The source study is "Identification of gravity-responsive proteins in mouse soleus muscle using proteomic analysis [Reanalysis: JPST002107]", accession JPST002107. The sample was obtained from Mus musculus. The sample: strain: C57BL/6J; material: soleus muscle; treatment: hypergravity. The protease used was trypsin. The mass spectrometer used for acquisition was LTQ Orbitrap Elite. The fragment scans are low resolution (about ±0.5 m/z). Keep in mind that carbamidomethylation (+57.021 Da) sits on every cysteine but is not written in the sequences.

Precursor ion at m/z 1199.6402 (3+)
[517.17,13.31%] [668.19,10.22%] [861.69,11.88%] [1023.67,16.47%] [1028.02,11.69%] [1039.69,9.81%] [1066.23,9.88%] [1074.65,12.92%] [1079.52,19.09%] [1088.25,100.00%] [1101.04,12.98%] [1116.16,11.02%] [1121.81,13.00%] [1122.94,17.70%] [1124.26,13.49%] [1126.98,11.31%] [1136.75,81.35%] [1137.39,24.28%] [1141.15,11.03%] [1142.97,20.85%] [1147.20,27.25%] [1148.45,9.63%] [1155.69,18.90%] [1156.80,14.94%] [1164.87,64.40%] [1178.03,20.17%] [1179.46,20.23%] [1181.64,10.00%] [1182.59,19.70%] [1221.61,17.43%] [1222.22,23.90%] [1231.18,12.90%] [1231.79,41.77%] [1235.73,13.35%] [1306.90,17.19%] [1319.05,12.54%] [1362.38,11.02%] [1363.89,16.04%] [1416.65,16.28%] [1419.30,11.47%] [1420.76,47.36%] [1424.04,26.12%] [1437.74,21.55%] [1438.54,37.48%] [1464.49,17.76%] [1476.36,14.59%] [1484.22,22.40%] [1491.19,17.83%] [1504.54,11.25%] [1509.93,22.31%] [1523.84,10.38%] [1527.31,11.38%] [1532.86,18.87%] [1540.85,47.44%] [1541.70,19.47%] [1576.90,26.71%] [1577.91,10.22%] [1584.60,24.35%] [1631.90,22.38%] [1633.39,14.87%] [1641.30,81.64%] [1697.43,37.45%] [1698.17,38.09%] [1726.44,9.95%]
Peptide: LIASVADDEAAVPNNKITVVGVGQVGM[Oxidation]ACAISILGK [0.90]
Modified residues: oxidation on M27 | Molecular formula: C155H266N42O51S2 | Calculated mass: 3595.8954 Da | Precursor error: +0.9 ppm | Matched intensity: 42% | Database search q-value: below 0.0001 | Protein match: L-lactate dehydrogenase B chain (Ldhb, P16125) | Position in protein: 8-43 | Precursor neutral mass: 3595.899 Da | Stretches of unproven order: L1-D7, D8-A10, A11-V12, P13-N14, N15-V20, M27-A30, G35-K36
Marked peaks: 517.17 = y5, 861.69 = y8 or b17(2+), 1039.69 = b21(2+), 1079.52 = y10, 1116.16 = y22(2+), 1136.75 = y11, 1155.69 = b12, 1156.80 = b12 iso1, 1181.64 = b24(2+), 1221.61 = y24(2+), 1231.18 = b25(2+), 1235.73 = y12, 1306.90 = y26(2+), 1363.89 = y13, 1420.76 = y14, 1464.49 = y29(2+), 1484.22 = b30(2+), 1540.85 = b31(2+), 1576.90 = y16, 1577.91 = y16 iso1, 1584.60 = b32(2+), 1631.90 = b33-18(2+), 1641.30 = b33(2+), 1697.43 = b34(2+)